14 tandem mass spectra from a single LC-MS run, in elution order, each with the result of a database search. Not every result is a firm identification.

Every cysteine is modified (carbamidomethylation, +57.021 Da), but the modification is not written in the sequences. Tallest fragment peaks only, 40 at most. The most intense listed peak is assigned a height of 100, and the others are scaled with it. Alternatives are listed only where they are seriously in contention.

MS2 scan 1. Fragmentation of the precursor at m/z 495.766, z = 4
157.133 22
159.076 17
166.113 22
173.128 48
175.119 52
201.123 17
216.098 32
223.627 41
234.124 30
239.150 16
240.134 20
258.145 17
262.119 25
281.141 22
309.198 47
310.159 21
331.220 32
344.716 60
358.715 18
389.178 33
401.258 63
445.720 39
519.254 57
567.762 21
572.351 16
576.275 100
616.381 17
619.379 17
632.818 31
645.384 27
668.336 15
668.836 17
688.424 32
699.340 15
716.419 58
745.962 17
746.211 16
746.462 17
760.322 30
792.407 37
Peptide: FGRKGVAINFITDDDRR, 0.99
Assignments: y9^2 576.275; b7 716.419; y8^2 519.254; y1 175.119; y3^2 223.627; y7^2 445.720; y6^2 389.178; y2 331.220; a7 688.424; y10^2 632.818; y6-NH3 760.322; int(NF-CO) 234.124; b6 645.384; int(NF) 262.119; y4^2 281.141; y2^2 166.113; y9-NH3^2 567.762; b7^2 358.715; y11^2 isotope 668.836; y11^2 668.336

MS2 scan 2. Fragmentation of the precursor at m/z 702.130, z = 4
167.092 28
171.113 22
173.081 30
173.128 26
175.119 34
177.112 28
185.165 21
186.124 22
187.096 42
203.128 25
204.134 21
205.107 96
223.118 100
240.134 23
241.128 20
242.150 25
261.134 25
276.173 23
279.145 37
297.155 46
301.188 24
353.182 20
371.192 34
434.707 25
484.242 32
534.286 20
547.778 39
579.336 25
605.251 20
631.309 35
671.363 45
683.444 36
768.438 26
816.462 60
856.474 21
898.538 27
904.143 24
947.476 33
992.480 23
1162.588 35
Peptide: VSRVHCLNQMQLILNHSKLSQTAK, 0.60
Assignments: b9^2 547.778; b5 579.336; y3-H2O 301.188; y15^2 856.474; y5 534.286

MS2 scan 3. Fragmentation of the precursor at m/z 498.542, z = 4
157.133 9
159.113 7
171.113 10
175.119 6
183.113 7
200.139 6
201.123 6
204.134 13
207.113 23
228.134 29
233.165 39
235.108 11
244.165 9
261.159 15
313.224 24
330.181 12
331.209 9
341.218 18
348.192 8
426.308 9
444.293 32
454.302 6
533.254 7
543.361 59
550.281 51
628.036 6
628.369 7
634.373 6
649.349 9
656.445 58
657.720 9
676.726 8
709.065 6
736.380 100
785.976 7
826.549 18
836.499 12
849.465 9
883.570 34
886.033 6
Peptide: SNAVKALTGGIAMLFKKNK, 0.60
Assignments: y2 261.159
Further peaks fit a co-eluting peptide: LGGLLVIVGR, charge 2, m/z 498.83; its peaks: b2 171.113; y1 175.119; b3 228.134; y3 331.209; b4 341.218; y4 444.293; b5 454.302; y5 543.361; y6 656.445; y8 826.549; y9 883.570

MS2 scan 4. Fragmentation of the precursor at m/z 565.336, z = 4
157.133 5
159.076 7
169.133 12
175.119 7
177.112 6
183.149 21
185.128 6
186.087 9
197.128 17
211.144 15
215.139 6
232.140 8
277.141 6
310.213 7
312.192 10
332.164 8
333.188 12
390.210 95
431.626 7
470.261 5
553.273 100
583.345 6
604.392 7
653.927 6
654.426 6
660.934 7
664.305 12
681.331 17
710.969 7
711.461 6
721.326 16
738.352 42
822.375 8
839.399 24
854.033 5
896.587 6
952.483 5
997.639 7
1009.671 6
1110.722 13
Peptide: VPLTSALKAKILALTGQYGTGR, 0.99
Assignments: y5 553.273; y4 390.210; y7 738.352; y8 839.399; int(PL-CO) 183.149; y6 681.331; b2 197.128; y7-NH3 721.326; int(PL) 211.144; y3 333.188; y6-NH3 664.305; a2 169.133; int(PLT) 312.192; int(GQ) 186.087; y8-NH3 822.375; y6-H2O^2 332.164; y2 232.140; y1 175.119; int(SA) 159.076; b3 310.213; int(PLTSAL) 583.345; int(AL) 185.128; b13^2 isotope 654.426; int(LT) 215.139; y5^2 277.141; b13^2 653.927; int(PLTSA) 470.261; int(AL-CO) 157.133; y9 952.483

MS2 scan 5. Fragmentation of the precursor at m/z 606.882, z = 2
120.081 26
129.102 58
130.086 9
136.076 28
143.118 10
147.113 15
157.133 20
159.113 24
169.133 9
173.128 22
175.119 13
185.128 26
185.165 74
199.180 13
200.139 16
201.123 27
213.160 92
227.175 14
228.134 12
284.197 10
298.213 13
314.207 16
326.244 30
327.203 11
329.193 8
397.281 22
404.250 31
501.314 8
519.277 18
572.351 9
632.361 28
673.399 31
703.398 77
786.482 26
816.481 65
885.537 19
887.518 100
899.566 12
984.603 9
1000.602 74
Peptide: VLIAIALDGSLK, 0.99
Assignments: y9 887.518; b2 213.160; y7 703.398; a2 185.165; y10 1000.602; y8 816.481; y1-H2O 129.102; y4 404.250; b3 326.244; y6 632.361; int(SL) 201.123; int(IA) 185.128; b4 397.281; int(SL-CO) 173.128; int(IA-CO) 157.133; y5 519.277; y1 147.113; int(LI) 227.175; int(LIA) 298.213; int(LI-CO) 199.180; y1-NH3 130.086

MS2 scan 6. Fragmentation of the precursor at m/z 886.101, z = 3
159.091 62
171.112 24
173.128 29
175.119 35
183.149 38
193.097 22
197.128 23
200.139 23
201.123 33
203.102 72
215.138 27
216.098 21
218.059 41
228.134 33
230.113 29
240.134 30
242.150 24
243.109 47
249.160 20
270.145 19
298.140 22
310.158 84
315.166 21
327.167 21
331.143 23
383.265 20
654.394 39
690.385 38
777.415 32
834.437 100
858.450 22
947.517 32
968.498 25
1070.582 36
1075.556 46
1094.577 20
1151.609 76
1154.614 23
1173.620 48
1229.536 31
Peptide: NNQSGGDVTQIDYIGFIGSPIMTTK, 0.90
Assignments: y8 834.437; y11 1151.609; y6 690.385; y9 947.517; y7 777.415; b12 1229.536

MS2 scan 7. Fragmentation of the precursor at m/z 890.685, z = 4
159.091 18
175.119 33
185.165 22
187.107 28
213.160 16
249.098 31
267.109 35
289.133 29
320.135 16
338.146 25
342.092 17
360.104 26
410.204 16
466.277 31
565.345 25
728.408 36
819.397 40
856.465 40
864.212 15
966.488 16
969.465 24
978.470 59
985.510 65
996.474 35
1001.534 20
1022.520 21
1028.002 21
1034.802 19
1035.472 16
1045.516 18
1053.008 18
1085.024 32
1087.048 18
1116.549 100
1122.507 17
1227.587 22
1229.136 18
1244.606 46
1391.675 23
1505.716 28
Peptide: EDDITKMLVATTHLGSENVNFQMEQYVYKR, 0.99
Assignments: b10 1116.549; y7 985.510; b18^2 978.470; y9 1244.606; y6 856.465; y5 728.408; y16^2 996.474; y1 175.119; b20^2 1085.024; y3 466.277; y11 1505.716; b3 360.104; y4 565.345; b18-H2O^2 969.465; y10 1391.675; int(LV-CO) 185.165; y9-NH3 1227.587; b19^2 1028.002; b9 1045.516; y17^2 1053.008; b3-H2O 342.092; int(LV) 213.160

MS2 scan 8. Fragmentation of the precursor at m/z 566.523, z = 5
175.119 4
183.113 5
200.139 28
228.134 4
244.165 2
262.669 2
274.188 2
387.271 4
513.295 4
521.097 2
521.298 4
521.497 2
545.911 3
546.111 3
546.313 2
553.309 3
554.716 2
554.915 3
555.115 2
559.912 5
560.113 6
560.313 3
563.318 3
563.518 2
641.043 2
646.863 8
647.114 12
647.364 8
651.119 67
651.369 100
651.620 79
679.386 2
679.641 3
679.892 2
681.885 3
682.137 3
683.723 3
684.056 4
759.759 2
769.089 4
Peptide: NIPARIDELERSLERTLIGQHIVR, 0.90
Assignments: a2 200.139; y17^3 isotope 684.056; y3 387.271; y22^5 isotope 521.298; b2 228.134; b20^3 769.089; y1 175.119; y17^3 683.723; y22^5 2nd isotope 521.497; y2 274.188; y22^5 521.097; y4^2 262.669; y19^3 759.759

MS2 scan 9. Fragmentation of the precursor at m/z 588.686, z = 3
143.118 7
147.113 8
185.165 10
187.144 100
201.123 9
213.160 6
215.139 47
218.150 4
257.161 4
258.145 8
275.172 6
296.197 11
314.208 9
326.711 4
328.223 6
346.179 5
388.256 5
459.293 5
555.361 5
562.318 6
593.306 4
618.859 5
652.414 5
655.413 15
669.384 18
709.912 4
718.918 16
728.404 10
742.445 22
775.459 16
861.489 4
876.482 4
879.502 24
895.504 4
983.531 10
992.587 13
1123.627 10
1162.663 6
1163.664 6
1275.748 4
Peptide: TLIVTLMLHSPVALQK, 0.99
Assignments: a2 187.144; b2 215.139; y8 879.502; y7 742.445; y12^2 669.384; y13^2 718.918; y14^2 775.459; y6 655.413; y9 992.587; int(IVT-H2O) 296.197; int(IV-CO) 185.165; y10 1123.627; int(IVT) 314.208; int(VT) 201.123; y1 147.113; y2-NH3 258.145; b3 328.223; y2 275.172; int(IV) 213.160; y10^2 562.318; y3 388.256; y11^2 618.859; y4 459.293; int(TLM) 346.179; y8-H2O 861.489; y2-H2O 257.161; y13-H2O^2 709.912

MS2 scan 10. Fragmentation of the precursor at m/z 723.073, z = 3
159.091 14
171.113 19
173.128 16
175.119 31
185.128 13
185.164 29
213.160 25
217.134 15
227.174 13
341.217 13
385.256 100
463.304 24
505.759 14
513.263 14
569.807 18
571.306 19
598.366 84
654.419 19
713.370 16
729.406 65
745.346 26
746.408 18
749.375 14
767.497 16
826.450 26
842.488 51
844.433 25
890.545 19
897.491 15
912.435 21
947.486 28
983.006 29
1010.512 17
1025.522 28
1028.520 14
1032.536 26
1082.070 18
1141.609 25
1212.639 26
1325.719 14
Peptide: FIHFIDAPSLALIMPVVQR, 0.90
Assignments: y5 598.366; y6 729.406; y7 842.488; y1 175.119; b11 1212.639; b10 1141.609; b7 844.433; b10^2 571.306; b9-H2O 1010.512; b12 1325.719; b9 1028.520; b9-H2O^2 505.759

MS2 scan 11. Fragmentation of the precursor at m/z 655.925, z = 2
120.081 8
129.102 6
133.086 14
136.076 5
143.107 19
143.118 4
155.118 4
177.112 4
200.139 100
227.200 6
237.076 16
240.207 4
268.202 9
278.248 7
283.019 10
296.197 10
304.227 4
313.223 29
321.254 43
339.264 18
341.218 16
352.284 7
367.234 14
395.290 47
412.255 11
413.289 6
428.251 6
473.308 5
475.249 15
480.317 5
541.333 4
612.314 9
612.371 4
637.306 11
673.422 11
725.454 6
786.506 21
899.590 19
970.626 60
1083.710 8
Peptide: GLGLAIIAGSVLVK, 0.90
Assignments: a3 200.139; y10 970.626; a4 313.223; y8 786.506; y9 899.590; b4 341.218; y7 673.422; b5 412.255; y11 1083.710; y1-H2O 129.102; a2 143.118

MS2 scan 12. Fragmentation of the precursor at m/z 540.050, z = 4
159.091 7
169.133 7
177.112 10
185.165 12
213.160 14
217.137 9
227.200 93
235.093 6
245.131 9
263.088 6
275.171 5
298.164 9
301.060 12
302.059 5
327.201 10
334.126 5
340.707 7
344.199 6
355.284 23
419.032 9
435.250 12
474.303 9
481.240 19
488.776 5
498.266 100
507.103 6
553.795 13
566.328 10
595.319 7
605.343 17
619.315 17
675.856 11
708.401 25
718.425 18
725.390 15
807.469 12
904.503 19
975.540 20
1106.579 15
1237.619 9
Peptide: KPTGNPLVLMMAWLMAKQK, 0.99
Assignments: b5 498.266; b7 708.401; y8 975.540; b5-NH3 481.240; y7 904.503; y6 718.425; y5 605.343; y10^2 619.315; y9 1106.579; y12^2 725.390; int(LV) 213.160; y9^2 553.795; b8 807.469; int(LV-CO) 185.165; y11^2 675.856; b3 327.201; int(LM-CO) 217.137; b6^2 298.164; y10 1237.619; y4 474.303; int(LM) 245.131; imm(W) 159.091; b6 595.319; int(MM) 263.088; int(VLM) 344.199; int(MM-CO) 235.093; y2 275.171; int(MMA) 334.126

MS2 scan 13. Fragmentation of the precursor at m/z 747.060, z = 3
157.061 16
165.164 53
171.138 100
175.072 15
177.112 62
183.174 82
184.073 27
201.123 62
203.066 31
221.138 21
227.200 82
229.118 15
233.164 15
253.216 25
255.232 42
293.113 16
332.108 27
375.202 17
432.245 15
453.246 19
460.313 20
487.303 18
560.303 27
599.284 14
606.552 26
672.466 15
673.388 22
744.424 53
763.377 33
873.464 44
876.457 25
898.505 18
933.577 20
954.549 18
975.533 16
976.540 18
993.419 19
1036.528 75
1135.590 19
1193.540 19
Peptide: DLPANGLYFLVYEALQDVAK, 0.90
Assignments: y9 1036.528; a2 201.123; y7 744.424; y8 873.464; y5 560.303; y6 673.388; int(PANGL) 453.246; y10 1135.590; y4 432.245; b2 229.118

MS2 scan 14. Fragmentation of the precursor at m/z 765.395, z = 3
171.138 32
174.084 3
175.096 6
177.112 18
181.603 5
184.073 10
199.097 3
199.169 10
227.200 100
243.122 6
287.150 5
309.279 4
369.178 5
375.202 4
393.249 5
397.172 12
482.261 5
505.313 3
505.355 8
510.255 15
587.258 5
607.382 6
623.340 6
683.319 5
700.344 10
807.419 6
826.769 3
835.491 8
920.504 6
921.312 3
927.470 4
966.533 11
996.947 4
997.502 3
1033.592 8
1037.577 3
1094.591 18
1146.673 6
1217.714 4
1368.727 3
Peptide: VMQNNIVQCLGAMLDTIVFK, 0.90
Assignments: y10 1094.591; y8 966.533; b6 700.344; y7 835.491; y5 607.382; b6-NH3 683.319; y3 393.249; b5 587.258; b8 927.470; y9 1037.577

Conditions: In terms of species, the sample is from Drosophila melanogaster. Sample conditions: material: ovary; genotype: transgenic Zucchini-TurboID; treatment: bait: Zucchini-TurboID; extract: streptavidin-enriched biotinylated peptides. The peptides result from digestion with trypsin. Instrument = Orbitrap Eclipse; fragmentation = HCD.